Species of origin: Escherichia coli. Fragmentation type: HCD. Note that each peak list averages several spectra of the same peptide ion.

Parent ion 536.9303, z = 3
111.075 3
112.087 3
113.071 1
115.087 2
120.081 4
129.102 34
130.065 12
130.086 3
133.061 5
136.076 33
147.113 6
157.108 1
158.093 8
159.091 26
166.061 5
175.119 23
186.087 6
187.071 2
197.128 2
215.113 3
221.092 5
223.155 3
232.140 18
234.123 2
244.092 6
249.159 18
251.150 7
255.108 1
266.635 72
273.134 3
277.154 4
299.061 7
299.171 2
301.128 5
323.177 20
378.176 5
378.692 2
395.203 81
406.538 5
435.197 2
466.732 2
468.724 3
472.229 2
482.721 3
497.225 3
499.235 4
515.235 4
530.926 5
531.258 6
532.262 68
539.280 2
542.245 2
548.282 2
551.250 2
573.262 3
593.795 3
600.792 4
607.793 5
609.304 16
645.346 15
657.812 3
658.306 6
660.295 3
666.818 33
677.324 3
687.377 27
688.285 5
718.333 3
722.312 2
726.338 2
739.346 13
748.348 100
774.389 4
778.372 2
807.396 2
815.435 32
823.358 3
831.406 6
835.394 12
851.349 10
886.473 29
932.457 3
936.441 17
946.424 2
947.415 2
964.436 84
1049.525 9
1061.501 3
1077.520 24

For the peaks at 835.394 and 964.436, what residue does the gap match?
The separation is 129.042, consistent with glutamate (E) at residue mass 129.043.

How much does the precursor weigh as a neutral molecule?
Neutral mass: 1607.769 Da; formula: (m/z − 1.00728) × 3.

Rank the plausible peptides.
#1 IYDRETGEIHYGR [confident]

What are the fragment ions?
748.348 y12(2+) | 964.436 b8 | 395.203 y3 | 266.635 y4(2+) | 532.262 y4 | 136.076 Imm-Y | 666.818 y11(2+) | 1077.520 b9 | 175.119 y1 | 323.177 y5(2+) | 232.140 y2 | 249.159 a2 | 936.441 a8 | 609.304 y10(2+) | 645.346 y5 | 739.346 y12-18(2+) | 835.394 b7 | 1049.525 a9 | 158.093 y1-17 | 251.150 int. IH | 531.258 y9(2+) | 658.306 y11-17(2+) | 831.406 y7 | 530.926 precursor-18(3+) | 301.128 int. HY | 406.538 y10(3+) | 378.176 y3-17 | 221.092 int. YG | 607.793 b10(2+) | 499.235 y12(3+) | 277.154 b2 | 515.235 y4-17 | 600.792 y10-17(2+) | 774.389 y6 | 932.457 y8 | 1061.501 y9 | 273.134 int. HY-28 | 215.113 y2-17 | 112.087 Imm-R-17 | 657.812 y11-18(2+) | 660.295 b5-17 | 677.324 b5 | 482.721 b8(2+) | 223.155 int. IH-28 | 466.732 y8(2+) | 548.282 b4 | 778.372 b6 | 947.415 b8-17 | 378.692 y6-18(2+) | 435.197 int. YDR | 946.424 b8-18 | 187.071 int. GE | 807.396 a7 | 157.108 y1-18